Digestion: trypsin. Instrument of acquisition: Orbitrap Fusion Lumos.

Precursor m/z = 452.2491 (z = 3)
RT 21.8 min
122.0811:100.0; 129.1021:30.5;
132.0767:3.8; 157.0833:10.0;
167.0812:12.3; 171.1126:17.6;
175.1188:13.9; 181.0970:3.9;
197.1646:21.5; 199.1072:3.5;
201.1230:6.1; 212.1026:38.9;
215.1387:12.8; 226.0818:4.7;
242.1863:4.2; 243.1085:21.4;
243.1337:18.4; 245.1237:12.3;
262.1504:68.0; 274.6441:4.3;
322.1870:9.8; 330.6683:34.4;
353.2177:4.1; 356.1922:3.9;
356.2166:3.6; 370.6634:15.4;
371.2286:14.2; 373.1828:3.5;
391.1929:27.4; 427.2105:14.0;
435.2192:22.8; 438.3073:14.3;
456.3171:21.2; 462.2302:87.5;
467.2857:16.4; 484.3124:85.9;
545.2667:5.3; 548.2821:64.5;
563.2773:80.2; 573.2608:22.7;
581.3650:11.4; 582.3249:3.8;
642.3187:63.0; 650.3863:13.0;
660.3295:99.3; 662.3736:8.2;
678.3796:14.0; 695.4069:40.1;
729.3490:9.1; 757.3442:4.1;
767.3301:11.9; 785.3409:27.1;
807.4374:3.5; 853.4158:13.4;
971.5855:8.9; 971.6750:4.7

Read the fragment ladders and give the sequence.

The precursor at m/z 452.2491, charge 3+, has a neutral mass of 1353.725 Da.

y series | from C-terminus | start H2O + H+ (19.018):
y1 175.1188: +156.1010 = R
y2 262.1504: +87.0316 = S
y3 391.1929: +129.0425 = E
y4 462.2302: +71.0373 = A
y5 563.2773: +101.0471 = T
y6 660.3295: +97.0522 = P
End of the y ladder to MH+: 694.40 = a gap that this step does not resolve

Reading from the N-terminal end, the b series starts at a proton (1.007):
b2 242.1863: +241.1790 = possibly K + L/I
b3 371.2286: +129.0423 = E
b4 484.3124: +113.0838 = L/I
b5 581.3650: +97.0526 = P
b6 695.4069: +114.0419 = N

What the steps support is <gap 241.1790>ELPNPTAESR; they leave the rest open. Any L could be I.

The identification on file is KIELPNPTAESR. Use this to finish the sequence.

241.1790 Da is KI, whose residues add up to 241.179.
Its calculated mass is 1353.725 Da, and the precursor gives 1353.725.

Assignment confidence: secure, 99%
Fragment assignments: 660.33 is y6, 462.23 is y4, 484.31 is b4, 563.28 is y5, 262.15 is y2, 642.32 is y6-18, 695.41 is b6, 212.10 is internal-PN, 330.67 is y6(2+), 391.19 is y3, 456.32 is a4, 243.13 is internal-IE, 171.11 is internal-PT-28, 467.29 is b4-17, 371.23 is b3, 678.38 is b6-17, 427.21 is y8-18(2+), 175.12 is y1, 853.42 is y8-18, 215.14 is internal-IE-28, 245.12 is y2-17, 581.37 is b5, 545.27 is y5-18, 242.19 is b2, 353.22 is b3-18, 757.34 is y7-17, 181.10 is internal-PT-18, 356.22 is internal-IEL, 373.18 is y3-18, 199.11 is internal-PT